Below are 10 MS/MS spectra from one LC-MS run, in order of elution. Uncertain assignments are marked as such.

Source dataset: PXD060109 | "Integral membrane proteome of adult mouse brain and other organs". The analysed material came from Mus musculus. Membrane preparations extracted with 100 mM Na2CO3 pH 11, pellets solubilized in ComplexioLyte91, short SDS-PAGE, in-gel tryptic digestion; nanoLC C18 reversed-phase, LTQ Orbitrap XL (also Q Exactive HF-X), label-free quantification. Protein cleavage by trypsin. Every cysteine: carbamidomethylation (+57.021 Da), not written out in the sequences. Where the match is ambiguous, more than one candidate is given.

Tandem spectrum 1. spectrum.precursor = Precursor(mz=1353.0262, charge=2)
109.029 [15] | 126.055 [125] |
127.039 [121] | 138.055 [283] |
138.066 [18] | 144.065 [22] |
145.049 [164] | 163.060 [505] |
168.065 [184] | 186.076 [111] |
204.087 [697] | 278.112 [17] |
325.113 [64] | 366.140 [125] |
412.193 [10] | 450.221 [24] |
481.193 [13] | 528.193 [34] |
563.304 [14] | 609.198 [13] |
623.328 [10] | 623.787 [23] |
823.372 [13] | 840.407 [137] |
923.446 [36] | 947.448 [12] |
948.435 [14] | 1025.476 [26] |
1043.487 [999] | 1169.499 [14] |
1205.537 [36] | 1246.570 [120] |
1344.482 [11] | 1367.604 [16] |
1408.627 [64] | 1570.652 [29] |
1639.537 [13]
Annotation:
450.221,y4+
563.304,y5+ +I
278.112,b2+ +YN
138.055,HexNAc fragment oxonium
144.065,HexNAc fragment oxonium
168.065,HexNAc-2H2O oxonium
186.076,HexNAc-H2O oxonium
204.087,HexNAc oxonium
366.140,HexHexNAc oxonium
528.193,Hex2HexNAc oxonium
623.787,Y2++
840.407,Y0+
1043.487,Y1+
1246.570,Y2+
1408.627,Y3+
1570.652,Y4+
Best hit: YN[Glycan:HexNAc2Hex9]ISSEK (90%)
Precursor mass error: +0.4 ppm
Bonds covered: 2 of 6
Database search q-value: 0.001
Species: Mus musculus

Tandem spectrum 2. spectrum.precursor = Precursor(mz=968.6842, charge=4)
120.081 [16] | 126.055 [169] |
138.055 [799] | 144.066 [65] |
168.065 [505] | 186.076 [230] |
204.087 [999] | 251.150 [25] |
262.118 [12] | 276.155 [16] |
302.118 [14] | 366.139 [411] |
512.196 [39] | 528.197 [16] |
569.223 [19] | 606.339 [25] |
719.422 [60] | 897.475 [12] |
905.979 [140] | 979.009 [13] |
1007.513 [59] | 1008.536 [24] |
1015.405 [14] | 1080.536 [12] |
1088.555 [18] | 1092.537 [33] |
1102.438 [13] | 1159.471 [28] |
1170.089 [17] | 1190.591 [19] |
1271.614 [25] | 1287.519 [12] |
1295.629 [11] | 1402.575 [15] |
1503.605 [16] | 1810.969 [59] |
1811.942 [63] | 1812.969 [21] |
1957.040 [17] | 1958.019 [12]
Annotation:
276.155,y2+ +EK
251.150,b2+ +LH
606.339,b5+ +NQL
719.422,b6+ +L
138.055,HexNAc fragment oxonium
144.066,HexNAc fragment oxonium
168.065,HexNAc-2H2O oxonium
186.076,HexNAc-H2O oxonium
204.087,HexNAc oxonium
366.139,HexHexNAc oxonium
512.196,HexHexNAcFuc oxonium
528.197,Hex2HexNAc oxonium
905.979,Y1++
979.009,Y1+Fuc++
1007.513,Y2++
1080.536,Y2+Fuc++
1088.555,Y3++
1810.969,Y1+
1957.040,Y1+Fuc+
Best hit: LHNQLLPNTTTVEK, glycosylated (about 2264 Da of glycan, composition uncertain) (90%)

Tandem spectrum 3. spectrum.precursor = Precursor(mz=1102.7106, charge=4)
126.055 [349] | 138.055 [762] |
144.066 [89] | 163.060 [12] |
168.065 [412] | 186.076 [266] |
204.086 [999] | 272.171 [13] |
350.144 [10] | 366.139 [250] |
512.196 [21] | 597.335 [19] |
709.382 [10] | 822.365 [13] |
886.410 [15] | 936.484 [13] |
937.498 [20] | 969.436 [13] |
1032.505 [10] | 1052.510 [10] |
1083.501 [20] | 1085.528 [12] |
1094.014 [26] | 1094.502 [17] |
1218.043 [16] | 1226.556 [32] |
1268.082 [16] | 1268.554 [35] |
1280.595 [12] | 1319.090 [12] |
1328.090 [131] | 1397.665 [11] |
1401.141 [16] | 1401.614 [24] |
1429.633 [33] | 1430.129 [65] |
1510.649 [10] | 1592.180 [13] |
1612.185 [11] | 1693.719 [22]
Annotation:
272.171,y2+ +PR
822.365,y6+
969.436,y7+ +F
709.382,b6+
1083.501,b9+ +CVD
138.055,HexNAc fragment oxonium
144.066,HexNAc fragment oxonium
168.065,HexNAc-2H2O oxonium
186.076,HexNAc-H2O oxonium
204.086,HexNAc oxonium
366.139,HexHexNAc oxonium
512.196,HexHexNAcFuc oxonium
1226.556,Y0++
1328.090,Y1++
1401.141,Y1+Fuc++
1429.633,Y2++
1510.649,Y3++
1430.129,Y2++ M+1
Best hit: KMLAQHCVDANNTFCFENPR plus an N-glycan near 1956 Da; its composition is open (90%)

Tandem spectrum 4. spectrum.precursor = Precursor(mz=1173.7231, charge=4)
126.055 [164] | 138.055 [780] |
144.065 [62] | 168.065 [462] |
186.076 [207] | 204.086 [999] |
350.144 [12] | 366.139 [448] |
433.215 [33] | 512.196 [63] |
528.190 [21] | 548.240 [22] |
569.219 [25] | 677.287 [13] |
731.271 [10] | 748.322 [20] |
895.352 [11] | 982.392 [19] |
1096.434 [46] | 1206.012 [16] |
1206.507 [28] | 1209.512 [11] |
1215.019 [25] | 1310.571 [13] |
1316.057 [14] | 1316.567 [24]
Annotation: nothing assigned
Best hit: not identified

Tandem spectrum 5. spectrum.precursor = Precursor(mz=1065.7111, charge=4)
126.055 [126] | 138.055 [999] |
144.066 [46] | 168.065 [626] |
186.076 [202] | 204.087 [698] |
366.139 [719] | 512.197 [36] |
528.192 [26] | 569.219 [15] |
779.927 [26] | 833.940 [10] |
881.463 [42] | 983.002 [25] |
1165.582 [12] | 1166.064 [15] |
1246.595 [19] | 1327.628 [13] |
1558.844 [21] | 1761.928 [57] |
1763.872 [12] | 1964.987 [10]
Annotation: nothing assigned
Best hit: no confident match

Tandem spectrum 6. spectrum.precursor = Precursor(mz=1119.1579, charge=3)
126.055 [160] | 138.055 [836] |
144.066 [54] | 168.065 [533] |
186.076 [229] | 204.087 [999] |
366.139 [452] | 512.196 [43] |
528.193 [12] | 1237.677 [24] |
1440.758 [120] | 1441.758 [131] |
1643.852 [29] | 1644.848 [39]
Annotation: nothing assigned
Best hit: unassigned

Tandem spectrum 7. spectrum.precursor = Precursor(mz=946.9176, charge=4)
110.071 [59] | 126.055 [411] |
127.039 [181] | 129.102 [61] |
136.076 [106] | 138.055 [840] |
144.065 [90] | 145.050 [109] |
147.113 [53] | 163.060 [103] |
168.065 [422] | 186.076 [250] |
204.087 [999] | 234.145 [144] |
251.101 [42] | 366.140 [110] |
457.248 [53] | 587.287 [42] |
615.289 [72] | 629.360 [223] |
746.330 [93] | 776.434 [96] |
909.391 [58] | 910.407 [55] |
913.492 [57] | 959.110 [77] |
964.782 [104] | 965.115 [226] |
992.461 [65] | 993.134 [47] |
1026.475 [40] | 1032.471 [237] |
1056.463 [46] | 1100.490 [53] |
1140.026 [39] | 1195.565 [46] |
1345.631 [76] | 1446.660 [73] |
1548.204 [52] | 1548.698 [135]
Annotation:
147.113,y1+ +K
234.145,y2+ +S
629.360,y6+
776.434,y7+ +F
913.492,y8+ +H
457.248,y8++
1345.631,y12+
251.101,b2+ +YS
615.289,b5+ +VQH
746.330,b6+ +M
909.391,b7+ +Y
1056.463,b8+ +F
129.102,y1-H2O+
138.055,HexNAc fragment oxonium
144.065,HexNAc fragment oxonium
168.065,HexNAc-2H2O oxonium
186.076,HexNAc-H2O oxonium
204.087,HexNAc oxonium
366.140,HexHexNAc oxonium
964.782,Y0+++
1032.471,Y1+++
1446.660,Y0++
1548.204,Y1++
110.071,imm. H
136.076,imm. Y
965.115,Y0+++ M+1
1548.698,Y1++ M+1
Best hit: YSVQHMYFTYN[Glycan:HexNAc2Hex3]LSDTEHFPNAISK (90%)
Precursor mass error: +0.4 ppm
Bonds covered: 11 of 23
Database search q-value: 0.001
Species: Mus musculus

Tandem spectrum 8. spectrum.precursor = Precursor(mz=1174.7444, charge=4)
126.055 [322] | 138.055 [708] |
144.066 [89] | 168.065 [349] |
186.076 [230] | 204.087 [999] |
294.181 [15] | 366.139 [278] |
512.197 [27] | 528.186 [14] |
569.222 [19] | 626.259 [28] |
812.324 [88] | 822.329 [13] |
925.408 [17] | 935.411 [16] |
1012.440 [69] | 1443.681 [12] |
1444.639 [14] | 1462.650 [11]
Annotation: nothing assigned
Best hit: none found

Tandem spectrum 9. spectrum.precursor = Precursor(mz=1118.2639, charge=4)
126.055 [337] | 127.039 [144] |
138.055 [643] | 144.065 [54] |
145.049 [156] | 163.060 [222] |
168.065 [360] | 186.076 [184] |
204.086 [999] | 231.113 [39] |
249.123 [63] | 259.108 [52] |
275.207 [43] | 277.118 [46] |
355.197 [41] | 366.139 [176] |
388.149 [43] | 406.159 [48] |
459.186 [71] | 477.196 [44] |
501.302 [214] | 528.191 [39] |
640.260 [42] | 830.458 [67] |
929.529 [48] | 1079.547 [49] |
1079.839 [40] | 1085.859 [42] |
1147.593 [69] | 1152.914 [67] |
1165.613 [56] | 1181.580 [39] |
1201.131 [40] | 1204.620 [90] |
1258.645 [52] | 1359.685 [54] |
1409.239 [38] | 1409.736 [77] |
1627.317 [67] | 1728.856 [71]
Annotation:
275.207,y2+ +KK
501.302,y4+ +PE
830.458,y7+ +SEI
929.529,y8+ +V
1147.593,y10+ +SM
1204.620,y11+ +G
1165.613,y22++
1201.131,y23++ +A
277.118,b2+ +EF
406.159,b3+ +E
477.196,b4+ +A
640.260,b5+ +Y
259.108,b2-H2O+
388.149,b3-H2O+
459.186,b4-H2O+
249.123,a2+
138.055,HexNAc fragment oxonium
144.065,HexNAc fragment oxonium
168.065,HexNAc-2H2O oxonium
186.076,HexNAc-H2O oxonium
204.086,HexNAc oxonium
366.139,HexHexNAc oxonium
528.191,Hex2HexNAc oxonium
1627.317,Y0++
1728.856,Y1++
355.197,internal-PEK
Best hit: EFEAYVN[Glycan:HexNAc2Hex5]ASGEHGIVVFSLGSMVSEIPEKK (90%)
Precursor mass error: +0.5 ppm
Bonds covered: 12 of 29
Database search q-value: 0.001

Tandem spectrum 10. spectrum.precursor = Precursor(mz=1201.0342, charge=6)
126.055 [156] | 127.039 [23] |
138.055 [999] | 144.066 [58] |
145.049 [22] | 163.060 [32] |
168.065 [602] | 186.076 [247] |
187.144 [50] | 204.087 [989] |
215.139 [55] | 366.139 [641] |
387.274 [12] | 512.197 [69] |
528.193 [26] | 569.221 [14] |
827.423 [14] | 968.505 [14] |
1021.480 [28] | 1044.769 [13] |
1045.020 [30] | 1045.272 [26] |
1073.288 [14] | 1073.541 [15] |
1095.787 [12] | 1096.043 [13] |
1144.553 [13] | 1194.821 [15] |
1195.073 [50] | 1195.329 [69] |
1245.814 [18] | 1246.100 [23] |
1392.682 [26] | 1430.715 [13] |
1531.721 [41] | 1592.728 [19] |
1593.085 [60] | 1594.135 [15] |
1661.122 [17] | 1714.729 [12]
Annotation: nothing assigned
Best hit: no peptide assigned